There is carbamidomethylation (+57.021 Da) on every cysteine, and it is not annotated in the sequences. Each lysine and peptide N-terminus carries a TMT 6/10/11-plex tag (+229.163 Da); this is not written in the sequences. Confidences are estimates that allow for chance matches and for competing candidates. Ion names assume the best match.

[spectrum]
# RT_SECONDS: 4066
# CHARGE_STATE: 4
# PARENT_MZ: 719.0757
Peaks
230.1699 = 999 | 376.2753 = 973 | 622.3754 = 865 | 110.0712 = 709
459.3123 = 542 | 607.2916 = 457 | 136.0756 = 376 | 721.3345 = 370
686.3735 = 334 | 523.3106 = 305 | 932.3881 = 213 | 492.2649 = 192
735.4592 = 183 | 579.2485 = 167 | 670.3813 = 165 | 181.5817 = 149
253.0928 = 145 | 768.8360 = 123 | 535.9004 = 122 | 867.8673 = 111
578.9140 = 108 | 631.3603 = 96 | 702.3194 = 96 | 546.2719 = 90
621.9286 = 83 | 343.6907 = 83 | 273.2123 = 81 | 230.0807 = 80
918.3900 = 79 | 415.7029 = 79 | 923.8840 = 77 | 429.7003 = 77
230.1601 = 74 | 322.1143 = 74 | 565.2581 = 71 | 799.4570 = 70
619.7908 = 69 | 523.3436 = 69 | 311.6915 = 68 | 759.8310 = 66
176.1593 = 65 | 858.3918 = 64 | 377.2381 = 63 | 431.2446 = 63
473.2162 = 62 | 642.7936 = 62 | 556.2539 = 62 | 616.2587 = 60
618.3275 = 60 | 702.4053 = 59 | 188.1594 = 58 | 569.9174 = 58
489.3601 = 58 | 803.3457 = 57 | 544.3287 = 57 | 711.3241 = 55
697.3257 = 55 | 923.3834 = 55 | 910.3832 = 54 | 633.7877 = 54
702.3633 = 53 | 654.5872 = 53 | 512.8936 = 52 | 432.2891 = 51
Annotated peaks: imm(H) (110.0712), imm(Y) (136.0756), cleaved tag (230.1699), int. HD (253.0928), y3-CH4SO++ (311.6915), y3++ (343.6907), y1 (376.2753), b1 (377.2381), b5++ (429.7003), y2-CH4SO (459.3123), b6++ (473.2162), b2 (492.2649), y2 (523.3106), b8-H3PO4++ (565.2581), b3 (607.2916), y3-CH4SO (622.3754), b9-H3PO4++ (633.7877), b14+++ (654.5872), y3 (686.3735), b10-H3PO4++ (702.3194), b4 (721.3345), y4-CH4SO (735.4592), b11-H3PO4++ (759.8310), y4 (799.4570), b12-H3PO4++ (803.3457), b5 (858.3918), b13-H3PO4++ (867.8673), b14-H3PO4++ (932.3881)
Rank 1: FDDNHST(ph)THHDSEEIIYM(ox)K (confidence 40%); else FDDNHSTT(ph)HHDSEEIIYM(ox)K (confidence 30%); else FDDNHSTTHHDS(ph)EEIIYM(ox)K (confidence 15%); else FDDNHS(ph)TTHHDSEEIIYM(ox)K (confidence 10%)
Positional isomers that this scan does not fully resolve.
Organism: Plasmodium falciparum

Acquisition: The sample analysed here came from Plasmodium falciparum 3D7. Sample conditions: strain: 3D7 DiCre PP7-HA:loxP; material: schizonts (saponin-lysed parasite pellet); medium: RPMI 1640 with Albumax II in human erythrocytes; extract: SMOAC phosphopeptide enrichment, basic reversed-phase fractionation; tmt channels: vehicle (DMSO) vs rapamycin-induced PP7 disruption, 5 each; fraction: fraction 4. Protein cleavage by trypsin. Acquisition: HCD on Orbitrap Eclipse.